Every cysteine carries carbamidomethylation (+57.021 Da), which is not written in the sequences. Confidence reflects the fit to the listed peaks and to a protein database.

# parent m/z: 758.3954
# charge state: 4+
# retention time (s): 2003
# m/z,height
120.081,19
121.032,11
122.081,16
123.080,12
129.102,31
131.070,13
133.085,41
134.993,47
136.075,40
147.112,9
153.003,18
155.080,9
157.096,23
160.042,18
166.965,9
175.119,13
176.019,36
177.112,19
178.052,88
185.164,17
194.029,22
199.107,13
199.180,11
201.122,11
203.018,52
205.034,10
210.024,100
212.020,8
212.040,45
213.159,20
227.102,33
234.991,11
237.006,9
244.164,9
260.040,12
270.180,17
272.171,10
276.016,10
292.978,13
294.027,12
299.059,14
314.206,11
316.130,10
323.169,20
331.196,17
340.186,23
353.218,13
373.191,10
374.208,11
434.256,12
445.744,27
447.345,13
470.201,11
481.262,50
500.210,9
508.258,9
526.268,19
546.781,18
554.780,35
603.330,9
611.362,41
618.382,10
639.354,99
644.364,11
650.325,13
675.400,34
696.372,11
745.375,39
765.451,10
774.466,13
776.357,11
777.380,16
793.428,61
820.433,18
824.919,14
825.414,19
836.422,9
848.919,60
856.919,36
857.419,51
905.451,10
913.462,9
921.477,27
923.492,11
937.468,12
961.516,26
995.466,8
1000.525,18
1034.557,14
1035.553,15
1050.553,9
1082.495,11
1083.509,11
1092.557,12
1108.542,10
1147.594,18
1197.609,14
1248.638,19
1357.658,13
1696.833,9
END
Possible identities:
1. RGPGGTLPGPAM[Oxidation]LIPELCYLTGLTDKMR: 99%
Precursor error: +0.8 ppm; Cleavages seen: 16 of 27; From protein: Piwi-like protein 1 (Piwil1, Q9JMB7); Measured neutral mass: 3029.552 Da; Residues the ladder does not order: R1-T6, P8-G9, P15-L17, G22-L23, T24-D25, K26-M27
What each peak is: b7 639.354, b9 793.428, y14^2 848.919, b11^2 481.262, a7 611.362, imm. Y 136.075, b12^2 554.780, y8 921.477, b10^2 445.744, b11 961.516, int IPE 340.186, int PGPA 323.169, b6 526.268, y7 820.433, y9+i 1035.553, y10 1197.609, y9 1034.557, y1 175.119, y11 1357.658, y5 650.325, y3 434.256, int PELCYL 776.357, int M[Oxidation]LI 374.208, y15^2 905.451, b12 1108.542, int PAM[Oxidation] 316.130, y14 1696.833, b6-18 508.258

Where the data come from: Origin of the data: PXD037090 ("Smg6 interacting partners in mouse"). The sample is from Mus musculus. Sample conditions: material: testis lysate; treatment: immunoprecipitation with anti-SMG6. Cleavage enzyme: trypsin. Spectra from LTQ Orbitrap Elite, fragmentation method HCD.